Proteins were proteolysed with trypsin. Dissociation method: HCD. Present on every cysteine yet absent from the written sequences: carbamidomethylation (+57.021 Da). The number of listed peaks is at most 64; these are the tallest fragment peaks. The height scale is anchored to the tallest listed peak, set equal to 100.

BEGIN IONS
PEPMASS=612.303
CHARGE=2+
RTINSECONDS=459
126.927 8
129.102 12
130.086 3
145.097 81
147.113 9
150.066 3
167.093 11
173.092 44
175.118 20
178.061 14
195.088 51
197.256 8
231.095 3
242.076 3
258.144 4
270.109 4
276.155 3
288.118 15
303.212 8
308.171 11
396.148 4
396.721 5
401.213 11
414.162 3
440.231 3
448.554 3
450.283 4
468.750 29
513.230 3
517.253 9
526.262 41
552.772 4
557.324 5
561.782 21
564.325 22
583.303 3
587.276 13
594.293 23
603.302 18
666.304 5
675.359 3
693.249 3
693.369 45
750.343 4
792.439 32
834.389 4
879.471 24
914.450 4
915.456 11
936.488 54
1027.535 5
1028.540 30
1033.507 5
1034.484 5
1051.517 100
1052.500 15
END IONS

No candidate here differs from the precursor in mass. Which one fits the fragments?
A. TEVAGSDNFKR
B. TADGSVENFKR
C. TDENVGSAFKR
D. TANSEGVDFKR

B, sequence TADGSVENFKR.

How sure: 99%
Peak annotations: 145.097 (a2) | 173.092 (b2) | 175.118 (y1) | 270.109 (b3-H2O) | 288.118 (b3) | 303.212 (y2) | 396.721 (y6²⁺) | 414.162 (b5-H2O) | 440.231 (y7²⁺) | 450.283 (y3) | 468.750 (y8²⁺) | 513.230 (b6-H2O) | 517.253 (y9-H2O²⁺) | 526.262 (y9²⁺) | 552.772 (y10-H2O²⁺) | 561.782 (y10²⁺) | 564.325 (y4) | 603.302 (precursor-H2O²⁺) | 675.359 (y5-H2O) | 693.369 (y5) | 792.439 (y6) | 879.471 (y7) | 936.488 (y8) | 1033.507 (y9-H2O) | 1034.484 (y9-NH3) | 1051.517 (y9)